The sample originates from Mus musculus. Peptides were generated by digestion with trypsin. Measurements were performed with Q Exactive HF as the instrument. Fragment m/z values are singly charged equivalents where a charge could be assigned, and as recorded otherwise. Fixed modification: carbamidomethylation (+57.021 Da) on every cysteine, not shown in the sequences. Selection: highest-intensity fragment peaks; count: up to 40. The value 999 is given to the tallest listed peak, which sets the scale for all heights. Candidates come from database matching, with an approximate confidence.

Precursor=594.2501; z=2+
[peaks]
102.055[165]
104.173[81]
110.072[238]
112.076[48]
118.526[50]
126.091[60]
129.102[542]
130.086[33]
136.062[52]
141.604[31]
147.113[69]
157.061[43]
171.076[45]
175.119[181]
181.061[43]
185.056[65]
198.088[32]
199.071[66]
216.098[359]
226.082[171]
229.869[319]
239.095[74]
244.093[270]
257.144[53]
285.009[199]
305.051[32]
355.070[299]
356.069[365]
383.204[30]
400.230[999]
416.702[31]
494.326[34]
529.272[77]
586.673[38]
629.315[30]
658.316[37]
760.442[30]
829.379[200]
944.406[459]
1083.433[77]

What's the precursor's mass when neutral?
Multiplying (m/z − 1.00728) by 2 gives a neutral mass of 1186.486 Da.

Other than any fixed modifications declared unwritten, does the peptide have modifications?
No reportable modification.

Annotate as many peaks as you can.
102.055: immonium E | 175.119: y1 | 216.098: a2 | 226.082: b2-H2O | 244.093: b2 | 383.204: y4-NH3 | 400.230: y4 | 529.272: y5 | 658.316: y6 | 829.379: y8 | 944.406: y9

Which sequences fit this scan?
NEDGNEEPGAR
Confidence: 99%

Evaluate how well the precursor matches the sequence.
Against the calculated m/z of 594.2498, the error is +0.5 ppm.

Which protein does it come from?
Protein WWC2 (Wwc2, Q6NXJ0), residues 833 to 843.